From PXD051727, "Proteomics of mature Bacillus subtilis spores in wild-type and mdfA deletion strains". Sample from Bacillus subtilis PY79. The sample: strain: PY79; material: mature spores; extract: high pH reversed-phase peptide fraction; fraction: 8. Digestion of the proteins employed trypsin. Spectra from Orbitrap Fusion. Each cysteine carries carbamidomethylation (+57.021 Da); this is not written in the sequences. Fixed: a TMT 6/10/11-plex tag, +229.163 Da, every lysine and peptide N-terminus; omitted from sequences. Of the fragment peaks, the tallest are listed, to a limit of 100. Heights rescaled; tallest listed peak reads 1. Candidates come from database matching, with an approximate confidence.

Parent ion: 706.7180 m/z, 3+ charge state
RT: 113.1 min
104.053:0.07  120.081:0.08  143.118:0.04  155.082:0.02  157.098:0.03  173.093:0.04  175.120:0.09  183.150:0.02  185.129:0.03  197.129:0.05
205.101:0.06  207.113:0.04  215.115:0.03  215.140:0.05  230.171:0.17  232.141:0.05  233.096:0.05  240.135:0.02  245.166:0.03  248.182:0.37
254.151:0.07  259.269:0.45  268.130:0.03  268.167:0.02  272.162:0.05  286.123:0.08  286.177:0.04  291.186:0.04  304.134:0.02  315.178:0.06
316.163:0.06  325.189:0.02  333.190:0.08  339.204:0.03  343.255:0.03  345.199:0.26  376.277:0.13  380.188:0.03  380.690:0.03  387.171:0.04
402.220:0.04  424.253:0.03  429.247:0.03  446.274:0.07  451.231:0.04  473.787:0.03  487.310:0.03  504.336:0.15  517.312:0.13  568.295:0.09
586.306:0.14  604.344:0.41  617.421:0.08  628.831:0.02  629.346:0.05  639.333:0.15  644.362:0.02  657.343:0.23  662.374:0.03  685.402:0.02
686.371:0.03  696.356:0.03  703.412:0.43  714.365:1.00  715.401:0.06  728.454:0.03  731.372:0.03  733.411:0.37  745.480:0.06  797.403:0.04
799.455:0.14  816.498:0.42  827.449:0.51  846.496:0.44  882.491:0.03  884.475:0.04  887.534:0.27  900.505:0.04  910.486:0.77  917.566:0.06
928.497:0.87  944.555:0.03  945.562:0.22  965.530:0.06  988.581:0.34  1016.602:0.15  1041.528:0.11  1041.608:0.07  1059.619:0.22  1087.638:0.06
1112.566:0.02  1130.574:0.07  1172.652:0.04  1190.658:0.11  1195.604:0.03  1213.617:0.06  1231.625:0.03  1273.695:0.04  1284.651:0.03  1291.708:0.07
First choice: DGPSAGITMATALVSALTGR (confidence 0.99)
Modifications: only the fixed ones | Elemental formula: C87[13C]4H157N24[15N]O30S | Monoisotopic mass: 2117.1353 Da | Backbone bonds with an ion: 18 of 19 | Order not fixed by the main ion series: P3-S4
Peaks accounted for: 104.053 = imm. M, 155.082 = GP internal, 173.093 = AT internal, 175.120 = y1, 185.129 = AL internal, 197.129 = IT-H2O internal, 205.101 = TM-CO internal, 215.115 = y2-NH3, 215.140 = IT internal, 230.171 = cleaved tag, 232.141 = y2, 233.096 = TM internal, 254.151 = GIT-H2O internal, 268.167 = TAL-H2O internal, 272.162 = GIT internal, 286.123 = TMA-H2O internal, 286.177 = TAL internal, 304.134 = TMA internal, 315.178 = y3-H2O, 316.163 = y3-NH3, 333.190 = y3, 345.199 = b1, 402.220 = b2, 429.247 = y4-NH3, 446.274 = y4, 517.312 = y5, 568.295 = b4-H2O, 586.306 = b4, 604.344 = y6, 629.346 = a5, 639.333 = b5-H2O, 657.343 = b5, 685.402 = y7-H2O, 686.371 = a6, 696.356 = b6-H2O, 703.412 = y7, 714.365 = b6, 799.455 = a7, 816.498 = y8, 827.449 = b7, 887.534 = y9, 900.505 = a8, 910.486 = b8-H2O, 928.497 = b8, 988.581 = y10, 1041.528 = b9-H2O, 1041.608 = y11-H2O, 1059.619 = y11, 1112.566 = b10-H2O, 1130.574 = b10, 1172.652 = y12-H2O, 1190.658 = y12, 1213.617 = b11-H2O, 1231.625 = b11, 1273.695 = y13-H2O, 1284.651 = b12-H2O, 1291.708 = y13